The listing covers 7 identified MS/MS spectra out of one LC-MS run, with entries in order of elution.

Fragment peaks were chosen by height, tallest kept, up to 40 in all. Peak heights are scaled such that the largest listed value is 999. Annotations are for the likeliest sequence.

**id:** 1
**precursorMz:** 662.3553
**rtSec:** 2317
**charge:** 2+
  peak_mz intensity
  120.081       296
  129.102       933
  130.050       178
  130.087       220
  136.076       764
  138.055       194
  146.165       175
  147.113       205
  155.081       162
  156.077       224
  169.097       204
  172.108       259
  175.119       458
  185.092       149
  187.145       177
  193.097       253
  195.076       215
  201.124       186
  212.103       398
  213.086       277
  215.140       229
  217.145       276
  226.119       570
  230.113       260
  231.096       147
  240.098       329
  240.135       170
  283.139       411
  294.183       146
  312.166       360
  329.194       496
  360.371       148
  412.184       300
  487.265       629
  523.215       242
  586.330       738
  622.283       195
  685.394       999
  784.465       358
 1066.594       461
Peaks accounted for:
* 175.12 = y1 +R
* 329.19 = y3 +PG
* 487.27 = y5 +GT
* 586.33 = y6 +V
* 685.39 = y7 +V
* 784.47 = y8 +V
* 1066.59 = y11 +GPQ
* 412.18 = b4
* 312.17 = y3-17
* 240.10 = b2-18
* 523.22 = b5-17
* 622.28 = b6-17
* 230.11 = a2
* 155.08 = GP internal
* 226.12 = PQ internal
* 283.14 = GPQ internal
Match: QEGPQVVVGTPGR - very strong

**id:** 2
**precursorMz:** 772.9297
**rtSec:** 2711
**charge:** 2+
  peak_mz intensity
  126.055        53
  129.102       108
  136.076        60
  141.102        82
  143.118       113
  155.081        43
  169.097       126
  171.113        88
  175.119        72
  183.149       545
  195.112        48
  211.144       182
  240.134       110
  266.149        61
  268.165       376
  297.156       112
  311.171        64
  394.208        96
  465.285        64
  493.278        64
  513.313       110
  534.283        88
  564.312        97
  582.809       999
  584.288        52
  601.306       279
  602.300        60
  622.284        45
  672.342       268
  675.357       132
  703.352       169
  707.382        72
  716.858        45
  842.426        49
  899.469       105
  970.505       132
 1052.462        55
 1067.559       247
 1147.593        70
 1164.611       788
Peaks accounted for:
* 175.12 = y1 +R
* 601.31 = y5
* 672.34 = y6 +A
* 899.47 = y8 +QV
* 970.51 = y9 +A
* 1067.56 = y10 +P
* 534.28 = y10^2
* 1164.61 = y11 +P
* 582.81 = y11^2
* 171.11 = b2 +GI
* 268.17 = b3 +P
* 1147.59 = y11-17
* 143.12 = a2
* 141.10 = PA-28 internal
* 169.10 = PA internal
* 183.15 = IP-28 internal
* 195.11 = PP internal
* 211.14 = IP internal
* 266.15 = PPA internal
* 297.16 = PAQ internal
* 394.21 = PPAQ internal
* 493.28 = PPAQV internal
* 564.31 = PPAQVA internal
Match: GIPIPPAQVAPQNSR - very strong

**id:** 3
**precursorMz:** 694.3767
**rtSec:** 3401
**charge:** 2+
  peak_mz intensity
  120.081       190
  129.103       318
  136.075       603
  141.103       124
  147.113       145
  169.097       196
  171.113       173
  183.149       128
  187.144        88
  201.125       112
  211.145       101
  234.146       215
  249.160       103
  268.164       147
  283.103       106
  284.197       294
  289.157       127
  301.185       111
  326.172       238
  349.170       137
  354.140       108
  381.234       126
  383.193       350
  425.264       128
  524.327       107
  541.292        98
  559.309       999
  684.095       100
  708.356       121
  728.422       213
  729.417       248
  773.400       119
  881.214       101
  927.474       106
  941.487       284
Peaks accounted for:
* 147.11 = y1 +K
* 234.15 = y2 +S
* 349.17 = y3 +D
* 559.31 = y5 +PL
* 773.40 = y7 +VD
* 941.49 = y9 +PA
* 171.11 = b2 +LG
* 284.20 = b3 +I
* 129.10 = y1-18
* 541.29 = y5-18
* 141.10 = PA-28 internal
* 169.10 = PA internal
* 183.15 = PL-28 internal
* 211.15 = PL internal
* 268.16 = PAV internal
* 326.17 = DPL internal
* 383.19 = PAVD internal
* 136.08 = Imm-Y
Match: LGIYPAVDPLDSK - very strong

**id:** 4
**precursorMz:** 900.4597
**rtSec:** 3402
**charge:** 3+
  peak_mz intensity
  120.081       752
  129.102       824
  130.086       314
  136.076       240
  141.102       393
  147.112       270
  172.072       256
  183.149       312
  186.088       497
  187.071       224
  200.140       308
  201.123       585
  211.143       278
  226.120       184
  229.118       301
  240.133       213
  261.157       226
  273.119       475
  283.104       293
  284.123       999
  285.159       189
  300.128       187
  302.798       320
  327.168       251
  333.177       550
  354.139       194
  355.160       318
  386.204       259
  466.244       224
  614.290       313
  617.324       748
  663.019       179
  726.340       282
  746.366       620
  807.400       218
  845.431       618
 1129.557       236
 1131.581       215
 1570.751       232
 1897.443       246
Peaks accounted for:
* 147.11 = y1 +K
* 333.18 = y3 +GE
* 617.32 = y6 +GNI
* 746.37 = y7 +E
* 845.43 = y8 +V
* 1570.75 = y16
* 186.09 = b2 +AN
* 129.10 = y1-18
* 130.09 = y1-17
* 354.14 = b4-17
* 466.24 = b5-18
* 614.29 = b6-17
* 273.12 = SGQ internal
* 284.12 = PAD internal
* 300.13 = NGQ internal
* 355.16 = PADA internal
* 386.20 = ISGQ internal
* 120.08 = Imm-F
Match: ANGQLFISGQIPADASGNLVEGNIGEK - strong

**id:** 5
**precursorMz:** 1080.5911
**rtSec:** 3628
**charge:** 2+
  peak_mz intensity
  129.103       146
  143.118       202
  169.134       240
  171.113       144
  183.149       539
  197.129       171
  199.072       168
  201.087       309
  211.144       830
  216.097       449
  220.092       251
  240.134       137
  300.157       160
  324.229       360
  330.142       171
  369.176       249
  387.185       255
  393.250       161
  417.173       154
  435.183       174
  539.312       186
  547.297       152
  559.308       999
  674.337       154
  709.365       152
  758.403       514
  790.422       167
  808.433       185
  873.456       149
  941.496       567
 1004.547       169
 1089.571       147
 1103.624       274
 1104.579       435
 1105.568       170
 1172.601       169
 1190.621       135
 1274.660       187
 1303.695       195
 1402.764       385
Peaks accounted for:
* 220.09 = y2 +SN
* 435.18 = y4 +SQ
* 758.40 = y7 +PLL
* 201.09 = b2 +EA
* 300.16 = b3 +V
* 1089.57 = b12
* 1190.62 = b13 +T
* 1303.70 = b14 +I
* 1402.76 = b15 +V
* 330.14 = y3-18
* 417.17 = y4-18
* 1172.60 = b13-18
* 324.23 = PLL internal
* 547.30 = PVVGGH internal
Match: EAVPVVGGHSGVTIVPLLSQSN - strong

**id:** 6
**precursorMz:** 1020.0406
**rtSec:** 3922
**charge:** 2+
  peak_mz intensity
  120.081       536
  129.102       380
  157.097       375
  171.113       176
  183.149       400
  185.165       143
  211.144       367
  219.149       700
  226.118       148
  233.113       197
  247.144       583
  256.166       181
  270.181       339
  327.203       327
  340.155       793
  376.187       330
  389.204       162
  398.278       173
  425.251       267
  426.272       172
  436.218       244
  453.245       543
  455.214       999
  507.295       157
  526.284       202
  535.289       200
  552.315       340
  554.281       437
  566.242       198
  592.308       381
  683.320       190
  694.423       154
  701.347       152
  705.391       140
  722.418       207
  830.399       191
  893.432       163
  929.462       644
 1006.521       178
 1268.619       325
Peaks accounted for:
* 233.11 = y2 +VD
* 389.20 = y4 +VG
* 247.14 = b2 +FV
* 376.19 = b3 +E
* 830.40 = b7
* 929.46 = b8 +V
* 1268.62 = b12
* 219.15 = a2
* 226.12 = PAG internal
* 256.17 = VGV internal
* 270.18 = IVG internal
* 327.20 = NIV internal
* 453.25 = PAGNI internal
* 455.21 = PIED internal
* 552.32 = PAGNIV internal
* 554.28 = PIEDV internal
* 120.08 = Imm-F
Match: FVEPIEDVPAGNIVGLVGVD - strong

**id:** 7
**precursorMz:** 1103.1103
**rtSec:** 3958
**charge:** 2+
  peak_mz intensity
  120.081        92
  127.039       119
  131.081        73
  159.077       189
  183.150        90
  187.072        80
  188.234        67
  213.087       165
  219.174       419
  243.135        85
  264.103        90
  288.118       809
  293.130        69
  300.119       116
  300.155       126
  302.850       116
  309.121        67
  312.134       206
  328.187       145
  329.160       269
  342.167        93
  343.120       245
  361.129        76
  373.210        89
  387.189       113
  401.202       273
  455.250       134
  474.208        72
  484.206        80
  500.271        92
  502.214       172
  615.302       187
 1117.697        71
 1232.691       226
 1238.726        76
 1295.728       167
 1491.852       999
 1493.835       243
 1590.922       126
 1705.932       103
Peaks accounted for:
* 1238.73 = y12
* 1295.73 = y13 +G
* 1491.85 = y15 +PV
* 1590.92 = y16 +V
* 1705.93 = y17 +D
* 159.08 = b2 +TG
* 288.12 = b3 +E
* 401.20 = b4 +I
* 500.27 = b5 +V
* 615.30 = b6 +D
* 131.08 = a2
* 373.21 = a4
* 187.07 = GE internal
* 243.14 = EI internal
* 300.16 = GEI internal
* 328.19 = IVD internal
Match: TGEIVDVPVGPELLGRVVDALG - strong

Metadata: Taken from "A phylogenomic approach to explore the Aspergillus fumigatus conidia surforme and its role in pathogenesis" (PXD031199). Sample details: material: conidial surface peptides (trypsin shaving); medium: potato dextrose agar. Proteins were subjected to digestion with trypsin. Measurements were performed with Q Exactive HF as the instrument.